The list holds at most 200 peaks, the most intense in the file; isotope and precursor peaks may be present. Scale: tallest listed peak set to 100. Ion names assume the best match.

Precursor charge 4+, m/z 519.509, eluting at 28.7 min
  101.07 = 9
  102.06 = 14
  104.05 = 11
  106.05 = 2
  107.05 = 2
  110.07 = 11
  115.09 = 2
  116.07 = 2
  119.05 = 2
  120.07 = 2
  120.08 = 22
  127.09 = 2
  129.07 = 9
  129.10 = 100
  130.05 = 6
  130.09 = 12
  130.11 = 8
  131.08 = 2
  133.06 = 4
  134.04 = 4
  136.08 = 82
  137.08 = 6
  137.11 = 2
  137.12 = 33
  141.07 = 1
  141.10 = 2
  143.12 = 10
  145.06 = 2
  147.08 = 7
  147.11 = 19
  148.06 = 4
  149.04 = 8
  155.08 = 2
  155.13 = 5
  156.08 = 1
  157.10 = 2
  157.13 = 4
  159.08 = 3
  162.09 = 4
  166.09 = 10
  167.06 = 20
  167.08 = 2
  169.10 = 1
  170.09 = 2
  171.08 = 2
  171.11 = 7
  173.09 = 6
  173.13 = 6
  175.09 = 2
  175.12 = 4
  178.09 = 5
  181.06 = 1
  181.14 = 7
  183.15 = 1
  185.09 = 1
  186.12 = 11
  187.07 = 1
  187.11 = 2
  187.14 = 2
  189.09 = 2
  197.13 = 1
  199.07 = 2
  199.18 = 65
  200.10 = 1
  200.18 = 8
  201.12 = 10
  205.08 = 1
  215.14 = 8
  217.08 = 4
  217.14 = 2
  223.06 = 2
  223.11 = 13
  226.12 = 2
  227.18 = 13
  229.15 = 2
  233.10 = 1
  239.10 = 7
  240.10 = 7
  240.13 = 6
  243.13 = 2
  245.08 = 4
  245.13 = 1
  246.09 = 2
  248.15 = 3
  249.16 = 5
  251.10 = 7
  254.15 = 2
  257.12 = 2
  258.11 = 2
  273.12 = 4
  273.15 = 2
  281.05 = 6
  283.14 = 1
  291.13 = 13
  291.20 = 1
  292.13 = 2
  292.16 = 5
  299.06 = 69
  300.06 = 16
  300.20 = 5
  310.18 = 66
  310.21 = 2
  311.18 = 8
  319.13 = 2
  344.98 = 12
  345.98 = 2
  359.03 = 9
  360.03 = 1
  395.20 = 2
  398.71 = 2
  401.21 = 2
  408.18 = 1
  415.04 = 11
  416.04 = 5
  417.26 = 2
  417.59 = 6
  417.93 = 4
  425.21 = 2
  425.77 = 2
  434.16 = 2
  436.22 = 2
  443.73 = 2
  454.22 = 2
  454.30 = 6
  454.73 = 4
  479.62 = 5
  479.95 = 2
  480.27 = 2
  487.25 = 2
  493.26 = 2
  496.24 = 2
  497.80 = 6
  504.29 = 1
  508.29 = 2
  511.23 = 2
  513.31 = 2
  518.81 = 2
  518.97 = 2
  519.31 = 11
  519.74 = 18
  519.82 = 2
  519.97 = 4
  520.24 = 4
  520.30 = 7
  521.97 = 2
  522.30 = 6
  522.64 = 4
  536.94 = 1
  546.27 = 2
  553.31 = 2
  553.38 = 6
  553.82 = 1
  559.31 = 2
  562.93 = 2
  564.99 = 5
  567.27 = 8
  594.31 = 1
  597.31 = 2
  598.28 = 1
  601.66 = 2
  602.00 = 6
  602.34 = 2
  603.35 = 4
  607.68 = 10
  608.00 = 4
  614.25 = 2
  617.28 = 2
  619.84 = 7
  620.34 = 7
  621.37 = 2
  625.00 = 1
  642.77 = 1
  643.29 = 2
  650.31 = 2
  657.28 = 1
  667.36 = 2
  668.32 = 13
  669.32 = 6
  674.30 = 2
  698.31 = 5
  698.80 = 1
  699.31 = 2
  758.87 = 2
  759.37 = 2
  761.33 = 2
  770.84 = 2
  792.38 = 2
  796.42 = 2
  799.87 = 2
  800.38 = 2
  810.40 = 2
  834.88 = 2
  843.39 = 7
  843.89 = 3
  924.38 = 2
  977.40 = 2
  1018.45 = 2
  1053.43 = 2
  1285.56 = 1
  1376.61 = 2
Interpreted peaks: 147.11 is y1, 310.18 is y2, 425.21 is y3, 496.24 is y4, 567.27 is y5, 668.32 is y6, 796.42 is y7, 398.71 is y7^2+, 1285.56 is y11, 643.29 is y11^2+, 799.87 is y14^2+, 843.39 is y15^2+, 227.18 is b2, 129.10 is y1-H2O, 130.09 is y1-NH3, 292.16 is y2-H2O, 147.08 is y2-NH3^2+, 408.18 is y3-NH3, 650.31 is y6-H2O, 454.22 is y8-H2O^2+, 454.73 is y8-NH3^2+, 698.31 is y12-H2O^2+, 698.80 is y12-NH3^2+, 834.88 is y15-NH3^2+, 199.18 is a2, 258.11 is internal AAD, 273.15 is internal SGK, 401.21 is internal SGKQ, 436.22 is internal YSGK, 101.07 is imm(Q), 102.06 is imm(E), 104.05 is imm(M), 136.08 is imm(Y), 130.11 is y1-H2O isotope, 137.08 is imm(Y) isotope, 200.18 is a2 isotope, 311.18 is y2 isotope, 669.32 is y6 isotope, 800.38 is y14^2+ isotope, 843.89 is y15^2+ isotope
Best hit: LIYSGKQMNDEKTAADYK
How sure: very strong, 99%
Mods: none
Formula: C90H143N23O31S
Cleavages seen: 11 of 17
Species: Homo sapiens
Residues the ladder does not order: G5-Q7, M8-E11

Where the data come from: The biological material was derived from Homo sapiens. Experimental condition: strain: MCF-7; material: cell lysate; method: SILAC, Q Exactive; silac pair: MCF-7 vs MCF-7 control. Digested with trypsin. The technique used to fragment the peptides was HCD.